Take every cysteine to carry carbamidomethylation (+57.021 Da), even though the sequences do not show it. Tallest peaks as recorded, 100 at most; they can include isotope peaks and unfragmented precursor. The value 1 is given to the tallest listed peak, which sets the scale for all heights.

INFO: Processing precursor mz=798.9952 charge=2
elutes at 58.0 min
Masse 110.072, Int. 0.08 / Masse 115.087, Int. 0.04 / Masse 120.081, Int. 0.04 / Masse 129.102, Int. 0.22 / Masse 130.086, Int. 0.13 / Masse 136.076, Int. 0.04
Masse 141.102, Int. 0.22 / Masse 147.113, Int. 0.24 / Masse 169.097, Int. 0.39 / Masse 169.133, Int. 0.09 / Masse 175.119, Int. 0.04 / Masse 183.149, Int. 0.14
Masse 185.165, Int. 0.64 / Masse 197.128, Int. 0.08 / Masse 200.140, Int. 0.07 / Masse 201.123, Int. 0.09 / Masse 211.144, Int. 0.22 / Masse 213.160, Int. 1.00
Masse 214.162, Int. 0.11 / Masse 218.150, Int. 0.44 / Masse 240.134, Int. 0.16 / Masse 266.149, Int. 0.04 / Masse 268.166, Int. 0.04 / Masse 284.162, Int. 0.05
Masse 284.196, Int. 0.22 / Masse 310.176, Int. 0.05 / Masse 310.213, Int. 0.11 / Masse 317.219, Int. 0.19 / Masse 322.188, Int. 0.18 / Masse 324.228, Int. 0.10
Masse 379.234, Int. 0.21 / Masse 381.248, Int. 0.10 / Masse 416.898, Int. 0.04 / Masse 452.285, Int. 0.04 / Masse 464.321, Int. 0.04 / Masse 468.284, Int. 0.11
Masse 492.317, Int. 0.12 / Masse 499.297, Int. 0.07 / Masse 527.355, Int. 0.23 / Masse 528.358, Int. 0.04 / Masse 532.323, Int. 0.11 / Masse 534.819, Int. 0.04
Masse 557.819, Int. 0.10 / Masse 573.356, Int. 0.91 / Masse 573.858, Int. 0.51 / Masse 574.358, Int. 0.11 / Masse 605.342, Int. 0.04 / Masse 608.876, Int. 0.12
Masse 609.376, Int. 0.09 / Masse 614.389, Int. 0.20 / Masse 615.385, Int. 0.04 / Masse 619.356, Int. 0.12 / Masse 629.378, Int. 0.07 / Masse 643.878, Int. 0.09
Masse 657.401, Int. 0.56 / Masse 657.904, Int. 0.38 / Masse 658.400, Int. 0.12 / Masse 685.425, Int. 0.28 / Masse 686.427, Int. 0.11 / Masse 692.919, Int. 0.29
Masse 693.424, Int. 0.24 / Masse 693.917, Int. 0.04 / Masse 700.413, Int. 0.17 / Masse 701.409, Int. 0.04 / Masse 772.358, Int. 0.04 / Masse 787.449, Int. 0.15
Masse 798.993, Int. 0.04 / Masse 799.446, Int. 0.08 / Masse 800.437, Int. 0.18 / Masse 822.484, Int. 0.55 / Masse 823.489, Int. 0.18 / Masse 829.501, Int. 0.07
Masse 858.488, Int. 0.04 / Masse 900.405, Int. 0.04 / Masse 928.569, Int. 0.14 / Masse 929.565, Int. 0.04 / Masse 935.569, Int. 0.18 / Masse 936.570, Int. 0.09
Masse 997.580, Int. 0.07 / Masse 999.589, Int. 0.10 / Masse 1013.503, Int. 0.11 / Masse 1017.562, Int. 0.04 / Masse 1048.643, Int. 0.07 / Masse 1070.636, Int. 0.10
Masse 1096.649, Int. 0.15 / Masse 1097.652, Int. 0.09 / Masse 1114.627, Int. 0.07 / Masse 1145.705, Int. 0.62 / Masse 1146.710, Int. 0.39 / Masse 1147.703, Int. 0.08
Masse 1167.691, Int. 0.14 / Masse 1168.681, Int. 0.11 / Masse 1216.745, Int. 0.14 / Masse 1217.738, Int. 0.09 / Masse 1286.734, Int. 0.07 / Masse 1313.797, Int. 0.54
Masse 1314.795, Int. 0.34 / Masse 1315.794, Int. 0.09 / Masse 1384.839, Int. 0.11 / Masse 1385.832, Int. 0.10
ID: VLAPAPLLHASPLVAK
Probability correct: 99%
Modifications: none; Elemental formula: C76H129N19O18; Mass error: -0.3 ppm; Bonds covered: 14 of 15; Organism: Drosophila melanogaster; Order not fixed by the main ion series: V1-L2
What each peak is:
110.072 imm. H
129.102 y1-H2O
130.086 y1-NH3
141.102 AP-CO internal
147.113 y1
169.097 AP internal
183.149 PL-CO internal
185.165 a2
200.140 y2-H2O
201.123 y2-NH3
211.144 PL internal
213.160 b2
214.162 b2 isotope
218.150 y2
240.134 APA internal
266.149 PAP internal
284.196 b3
310.213 PLV internal
317.219 y3
322.188 LHA internal
324.228 PLL internal
379.234 PAPL internal
381.248 b4
452.285 b5
468.284 y9 2+
492.317 PAPLL internal
527.355 y5
528.358 y5 isotope
532.323 PLLHA internal
573.356 y11 2+
573.858 y11 2+ isotope
574.358 y11 2+ 2nd isotope
608.876 y12 2+
609.376 y12 2+ isotope
614.389 y6
619.356 PLLHAS internal
629.378 PAPLLH internal
657.401 y13 2+
657.904 y13 2+ isotope
658.400 y13 2+ 2nd isotope
685.425 y7
686.427 y7 isotope
692.919 y14 2+
693.424 y14 2+ isotope
798.993 parent 2+
822.484 y8
823.489 y8 isotope
935.569 y9
936.570 y9 isotope
1048.643 y10
1070.636 b11
1145.705 y11
1146.710 y11 isotope
1147.703 y11 2nd isotope
1167.691 b12
1216.745 y12
1217.738 y12 isotope
1313.797 y13
1314.795 y13 isotope
1315.794 y13 2nd isotope
1384.839 y14
1385.832 y14 isotope

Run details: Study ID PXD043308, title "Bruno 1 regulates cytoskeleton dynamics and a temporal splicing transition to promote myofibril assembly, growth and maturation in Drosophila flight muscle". Sampled organism(s): Drosophila melanogaster. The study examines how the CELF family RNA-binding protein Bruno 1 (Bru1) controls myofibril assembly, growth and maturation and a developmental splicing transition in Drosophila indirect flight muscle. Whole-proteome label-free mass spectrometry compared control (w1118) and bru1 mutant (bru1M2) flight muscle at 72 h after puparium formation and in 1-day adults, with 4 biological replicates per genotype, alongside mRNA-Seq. Dissected flight muscle (30 flies per sample) processed with iST kit (trypsin); peptides separated on 25 cm C18 nanoLC column, 100 min gradient; Q Exactive HF, data-dependent top-10 acquisition, label-free. Sample conditions: material: flight muscle. Proteolysis: trypsin. Spectra were acquired by HCD fragmentation; the instrument was Q Exactive HF.